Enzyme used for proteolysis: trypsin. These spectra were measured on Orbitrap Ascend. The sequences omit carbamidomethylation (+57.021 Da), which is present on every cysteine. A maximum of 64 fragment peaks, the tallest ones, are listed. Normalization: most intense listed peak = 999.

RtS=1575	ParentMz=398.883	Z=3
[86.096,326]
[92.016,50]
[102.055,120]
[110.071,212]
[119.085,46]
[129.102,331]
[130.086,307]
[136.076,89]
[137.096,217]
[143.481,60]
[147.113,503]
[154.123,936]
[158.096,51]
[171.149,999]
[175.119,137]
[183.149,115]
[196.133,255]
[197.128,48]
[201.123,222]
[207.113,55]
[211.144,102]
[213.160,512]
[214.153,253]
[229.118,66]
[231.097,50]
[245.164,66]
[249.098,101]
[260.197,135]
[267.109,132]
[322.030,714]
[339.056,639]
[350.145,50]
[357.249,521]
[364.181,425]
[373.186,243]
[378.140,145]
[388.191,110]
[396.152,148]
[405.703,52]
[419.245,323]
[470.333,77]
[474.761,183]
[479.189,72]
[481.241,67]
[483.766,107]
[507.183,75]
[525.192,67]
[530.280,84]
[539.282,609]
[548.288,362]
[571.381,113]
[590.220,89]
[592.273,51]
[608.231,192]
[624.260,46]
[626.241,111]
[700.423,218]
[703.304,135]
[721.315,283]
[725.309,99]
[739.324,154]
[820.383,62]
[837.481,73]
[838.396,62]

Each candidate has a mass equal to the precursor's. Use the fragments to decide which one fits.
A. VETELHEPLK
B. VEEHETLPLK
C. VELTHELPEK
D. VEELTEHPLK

B. Matching the b and y ions to the spectrum gives 7 for A, 14 for B, 4 for C and 9 for D.

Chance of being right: 99%
Peak annotations:
Imm-L/I: 86.096
Imm-E: 102.055
Imm-H: 110.071
y1-H2O: 129.102
y1-NH3: 130.086
y1: 147.113
a2: 201.123
b2: 229.118
y2: 260.197
y3: 357.249
EEH-H2O internal: 378.140
EEH internal: 396.152
y7^2: 419.245
y4: 470.333
y8-H2O^2: 474.761
HETL internal: 481.241
y8^2: 483.766
EEHE internal: 525.192
y9-H2O^2: 539.282
y9^2: 548.288
y5: 571.381
b5: 624.260
y6: 700.423
b6: 725.309
b7-H2O: 820.383
y7: 837.481
b7: 838.396